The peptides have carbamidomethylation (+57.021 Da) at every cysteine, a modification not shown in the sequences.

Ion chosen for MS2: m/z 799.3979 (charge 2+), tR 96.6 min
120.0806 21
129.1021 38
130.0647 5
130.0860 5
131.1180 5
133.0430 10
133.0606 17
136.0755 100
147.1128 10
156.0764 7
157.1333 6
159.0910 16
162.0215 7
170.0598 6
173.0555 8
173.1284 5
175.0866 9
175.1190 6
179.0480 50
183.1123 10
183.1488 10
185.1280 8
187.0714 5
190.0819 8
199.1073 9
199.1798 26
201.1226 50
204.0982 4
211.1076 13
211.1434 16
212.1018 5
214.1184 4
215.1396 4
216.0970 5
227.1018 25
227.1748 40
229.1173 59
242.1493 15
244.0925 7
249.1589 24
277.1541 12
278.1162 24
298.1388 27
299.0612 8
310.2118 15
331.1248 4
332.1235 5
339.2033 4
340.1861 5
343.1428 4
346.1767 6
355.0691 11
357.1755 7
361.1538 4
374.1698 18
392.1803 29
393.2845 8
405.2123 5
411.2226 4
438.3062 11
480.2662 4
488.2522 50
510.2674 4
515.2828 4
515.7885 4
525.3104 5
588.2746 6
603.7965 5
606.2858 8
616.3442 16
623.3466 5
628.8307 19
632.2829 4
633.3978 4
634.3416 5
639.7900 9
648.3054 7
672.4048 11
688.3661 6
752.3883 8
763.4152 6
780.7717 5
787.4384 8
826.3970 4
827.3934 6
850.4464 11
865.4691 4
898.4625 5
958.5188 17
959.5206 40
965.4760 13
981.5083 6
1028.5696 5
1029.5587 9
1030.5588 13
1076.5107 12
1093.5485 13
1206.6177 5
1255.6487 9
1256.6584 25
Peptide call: EVYLQDSFKPLVC (near certain, 99%)
Monoisotopic mass: 1596.7858 Da; Mass error: -2.8 ppm; Matched intensity: 41%; Cleavages seen: 9 of 12; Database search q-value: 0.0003; Protein match: 5'-AMP-activated protein kinase subunit gamma-1 (PRKAG1, P54619); Neutral mass: 1596.781 Da; Specificity: one end was not made by the enzyme
Marked peaks:
y1: 179.0480
y2: 278.1162
y4: 488.2522
y5: 616.3442
y6: 763.4152
y7: 850.4464
y8: 965.4760
y10: 1206.6177
b2: 229.1173
b3: 392.1803
y9-NH3: 1076.5107
b2-H2O: 211.1076
b3-H2O: 374.1698
a2: 201.1226
PLV internal: 310.2118
QDS internal: 331.1248
LQD internal: 357.1755
YLQ internal: 405.2123
KPLV internal: 438.3062
F immonium: 120.0806
C(cam) immonium: 133.0430
Y immonium: 136.0755

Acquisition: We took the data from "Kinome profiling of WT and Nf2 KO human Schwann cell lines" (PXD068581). Source organism: Homo sapiens. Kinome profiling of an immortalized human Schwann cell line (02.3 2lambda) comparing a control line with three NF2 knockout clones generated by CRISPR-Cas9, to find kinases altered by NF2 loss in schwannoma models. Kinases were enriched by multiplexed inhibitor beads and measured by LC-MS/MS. Recorded for this sample: strain: hTERT ipn02.3 2lambda Schwann cell line; material: cultured Schwann cells; genotype: NF2 knockout; clone: NF2 knockout clone 3; medium: DMEM with 10% fetal bovine serum; extract: multiplexed kinase inhibitor bead (MIB) enrichment. The digest was prepared with trypsin. Instrument and fragmentation method: Q Exactive HF, HCD.